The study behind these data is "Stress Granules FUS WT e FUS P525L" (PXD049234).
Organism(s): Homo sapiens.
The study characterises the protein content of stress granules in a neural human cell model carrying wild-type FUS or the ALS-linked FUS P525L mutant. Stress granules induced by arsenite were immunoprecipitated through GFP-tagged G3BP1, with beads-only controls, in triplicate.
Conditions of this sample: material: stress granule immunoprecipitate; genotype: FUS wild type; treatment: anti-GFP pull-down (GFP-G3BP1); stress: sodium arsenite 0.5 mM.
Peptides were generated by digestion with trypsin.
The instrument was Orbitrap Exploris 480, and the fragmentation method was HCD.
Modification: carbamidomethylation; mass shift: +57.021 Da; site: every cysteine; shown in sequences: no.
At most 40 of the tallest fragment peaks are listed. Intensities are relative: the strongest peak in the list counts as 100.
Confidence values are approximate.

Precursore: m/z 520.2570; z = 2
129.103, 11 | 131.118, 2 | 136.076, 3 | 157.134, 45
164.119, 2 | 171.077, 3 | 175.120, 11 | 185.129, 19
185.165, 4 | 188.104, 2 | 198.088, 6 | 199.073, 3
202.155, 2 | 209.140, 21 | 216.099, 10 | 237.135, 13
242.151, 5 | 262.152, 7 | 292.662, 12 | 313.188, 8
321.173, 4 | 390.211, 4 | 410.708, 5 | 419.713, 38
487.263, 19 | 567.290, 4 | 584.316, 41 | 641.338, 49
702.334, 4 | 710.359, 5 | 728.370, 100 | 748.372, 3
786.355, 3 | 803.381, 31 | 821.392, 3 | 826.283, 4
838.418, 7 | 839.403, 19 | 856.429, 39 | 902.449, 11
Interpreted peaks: {"y1": 175.12, "a2": 209.14, "b2": 237.14, "y5": 702.33, "y6-NH3": 786.36, "y6": 803.38, "y7": 902.45}
Possible sequences:
#1 HVTFENHR	0.99
PTMs: none
Precursor error: -0.1 ppm
Explained intensity: 16%
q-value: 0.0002
Precursor neutral mass: 1038.499 Da
Order not shown by the fragments: F4-H7